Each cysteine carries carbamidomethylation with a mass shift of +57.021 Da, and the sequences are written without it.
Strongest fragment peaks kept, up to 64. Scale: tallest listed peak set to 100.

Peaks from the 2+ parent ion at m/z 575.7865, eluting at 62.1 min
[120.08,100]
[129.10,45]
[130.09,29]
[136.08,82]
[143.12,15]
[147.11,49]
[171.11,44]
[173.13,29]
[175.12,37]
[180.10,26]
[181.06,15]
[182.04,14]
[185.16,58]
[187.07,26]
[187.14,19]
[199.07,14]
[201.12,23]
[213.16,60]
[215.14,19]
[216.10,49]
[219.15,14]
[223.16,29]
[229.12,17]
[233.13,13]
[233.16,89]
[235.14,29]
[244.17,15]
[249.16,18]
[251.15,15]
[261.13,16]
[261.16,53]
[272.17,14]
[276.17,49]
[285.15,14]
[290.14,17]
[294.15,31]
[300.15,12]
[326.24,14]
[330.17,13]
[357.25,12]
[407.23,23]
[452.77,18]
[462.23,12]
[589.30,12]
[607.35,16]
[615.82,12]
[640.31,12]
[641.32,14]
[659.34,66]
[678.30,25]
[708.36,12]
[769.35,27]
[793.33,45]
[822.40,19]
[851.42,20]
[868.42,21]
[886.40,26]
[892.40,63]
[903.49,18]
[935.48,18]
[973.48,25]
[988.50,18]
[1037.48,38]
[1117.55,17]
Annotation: 147.11 y(1) +K | 294.15 y(2) +M(ox) | 407.23 y(3) +L | 607.35 y(5) +SL | 851.42 y(7) +DE | 1037.48 y(9) +GE | 171.11 b(2) +LG | 300.15 b(3) +E | 129.10 y(1)-H2O | 130.09 y(1)-NH3 | 973.48 y(9)-CH4SO | 143.12 a(2)
Candidate: LGEDESLLM(ox)K
Estimated probability: 99%
Mods: oxidation on M9; Matched intensity: 19%; Bonds covered: 7 of 9; Protein match: Serine/threonine-protein phosphatase 6 regulatory subunit 3 (PPP6R3, Q5H9R7); Position in protein: 96-105; Organism: Homo sapiens; Measured neutral mass: 1149.558 Da; Residues whose order the peaks leave open: D4-E5, S6-L7
Probable second peptide in the scan: LVLYPSAQEK/2 at m/z 574.32, with 213.16 b(2) | 326.24 b(3) | 659.34 y(6) | 822.40 y(7) | 935.48 y(8)

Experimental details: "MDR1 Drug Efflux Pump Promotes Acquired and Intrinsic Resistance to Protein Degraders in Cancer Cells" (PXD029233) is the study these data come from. Origin (species): Homo sapiens. The sample: strain: SUM159; material: cancer cells; resistance: MZ1-resistant; extract: total proteome. The sample was digested using trypsin. Fragmentation by HCD.